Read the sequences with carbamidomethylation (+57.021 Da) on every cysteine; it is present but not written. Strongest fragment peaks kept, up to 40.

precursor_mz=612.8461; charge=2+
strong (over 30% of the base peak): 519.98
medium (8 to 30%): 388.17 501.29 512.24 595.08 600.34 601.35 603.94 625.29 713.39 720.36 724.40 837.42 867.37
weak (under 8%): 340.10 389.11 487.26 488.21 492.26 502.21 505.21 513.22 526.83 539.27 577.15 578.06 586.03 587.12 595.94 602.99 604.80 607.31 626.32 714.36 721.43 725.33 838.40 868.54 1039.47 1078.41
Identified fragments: 388.17 [y4]; 501.29 [y5]; 600.34 [y6]; 713.39 [y7]; 519.98 [y10^2+]; 512.24 [b5]; 625.29 [b6]; 724.40 [b7]; 837.42 [b8]; 1078.41 [b11]; 607.31 [b6-18]; 603.94 [parent-18^2+]; 389.11 [y4 iso1]; 502.21 [y5 iso1]; 513.22 [b5 iso1]; 601.35 [y6 iso1]; 626.32 [b6 iso1]; 714.36 [y7 iso1]; 725.33 [b7 iso1]; 838.40 [b8 iso1]
Suggested sequence: ADPDLIVIPGSK
Probability: 99%
Competing matches: none close
Modified residues: none; Formula: C55H93N13O18; Bond coverage: 6 of 11; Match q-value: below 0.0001; From protein: Cobyric acid synthase (cobQ, A0ABT5UPP0); Protein positions: 290-301

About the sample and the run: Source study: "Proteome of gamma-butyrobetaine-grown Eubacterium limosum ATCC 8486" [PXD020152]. Material from Eubacterium limosum was analysed. Digest: trypsin. Instrument for these spectra: Orbitrap Fusion. MS2 resolution: low (0.5 m/z tolerance).